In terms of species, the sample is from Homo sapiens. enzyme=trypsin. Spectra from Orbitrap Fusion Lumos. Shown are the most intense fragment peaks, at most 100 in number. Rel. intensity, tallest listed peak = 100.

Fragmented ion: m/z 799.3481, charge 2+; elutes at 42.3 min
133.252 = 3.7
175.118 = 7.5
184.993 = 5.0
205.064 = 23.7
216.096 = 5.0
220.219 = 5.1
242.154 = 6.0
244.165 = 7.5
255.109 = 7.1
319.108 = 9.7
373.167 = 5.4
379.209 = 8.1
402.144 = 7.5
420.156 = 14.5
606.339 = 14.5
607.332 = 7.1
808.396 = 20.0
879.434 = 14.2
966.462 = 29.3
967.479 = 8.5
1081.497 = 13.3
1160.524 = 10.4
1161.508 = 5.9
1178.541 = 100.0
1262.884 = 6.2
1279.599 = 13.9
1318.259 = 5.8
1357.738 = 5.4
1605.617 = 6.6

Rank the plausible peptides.
M[Oxidation]GNTPDSASDNLGFR 99%

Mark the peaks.
175.118 = y1+; 379.209 = y3+; 606.339 = y5+; 808.396 = y7+; 879.434 = y8+; 966.462 = y9+; 1081.497 = y10+; 1178.541 = y11+; 1279.599 = y12+; 205.064 = b2+; 319.108 = b3+; 420.156 = b4+; 1160.524 = y11-H2O+; 1161.508 = y11-NH3+; 255.109 = b3-CH4SO+; 402.144 = b4-H2O+; 216.096 = internal NT